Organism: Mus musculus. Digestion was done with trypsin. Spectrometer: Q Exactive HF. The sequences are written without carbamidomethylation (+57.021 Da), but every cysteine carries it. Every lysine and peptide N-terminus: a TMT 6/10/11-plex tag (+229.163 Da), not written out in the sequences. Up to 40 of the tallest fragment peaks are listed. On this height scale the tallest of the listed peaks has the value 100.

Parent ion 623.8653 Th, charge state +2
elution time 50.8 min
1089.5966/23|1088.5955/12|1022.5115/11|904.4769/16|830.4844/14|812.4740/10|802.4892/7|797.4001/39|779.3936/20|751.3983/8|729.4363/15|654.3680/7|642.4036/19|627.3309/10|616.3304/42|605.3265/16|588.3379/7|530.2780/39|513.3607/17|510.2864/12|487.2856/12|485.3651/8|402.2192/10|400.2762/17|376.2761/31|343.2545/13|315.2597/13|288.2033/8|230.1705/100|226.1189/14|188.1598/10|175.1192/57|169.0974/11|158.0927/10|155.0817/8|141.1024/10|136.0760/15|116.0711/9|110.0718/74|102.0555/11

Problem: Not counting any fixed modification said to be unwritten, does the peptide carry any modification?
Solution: No, nothing to report.

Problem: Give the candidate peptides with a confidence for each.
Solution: LGIESTLER (99%)

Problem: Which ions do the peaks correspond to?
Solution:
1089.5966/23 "none"|1088.5955/12 "none"|1022.5115/11 "none"|904.4769/16 "y8"|830.4844/14 "b6"|812.4740/10 "b6-H2O"|802.4892/7 "a6"|797.4001/39 "none"|779.3936/20 "none"|751.3983/8 "none"|729.4363/15 "b5"|654.3680/7 "none"|642.4036/19 "b4"|627.3309/10 "none"|616.3304/42 "none"|605.3265/16 "y5"|588.3379/7 "none"|530.2780/39 "none"|513.3607/17 "b3"|510.2864/12 "none"|487.2856/12 "none"|485.3651/8 "a3"|402.2192/10 "none"|400.2762/17 "b2"|376.2761/31 "none"|343.2545/13 "b1"|315.2597/13 "a1"|288.2033/8 "none"|230.1705/100 "tag ion"|226.1189/14 "none"|188.1598/10 "none"|175.1192/57 "y1"|169.0974/11 "none"|158.0927/10 "y1-NH3"|155.0817/8 "none"|141.1024/10 "none"|136.0760/15 "none"|116.0711/9 "none"|110.0718/74 "none"|102.0555/11 "Imm-E"

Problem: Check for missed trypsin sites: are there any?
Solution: No missed sites.

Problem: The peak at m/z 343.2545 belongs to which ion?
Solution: m/z 343.2545 represents b1, namely the first residue (L), charge 1+.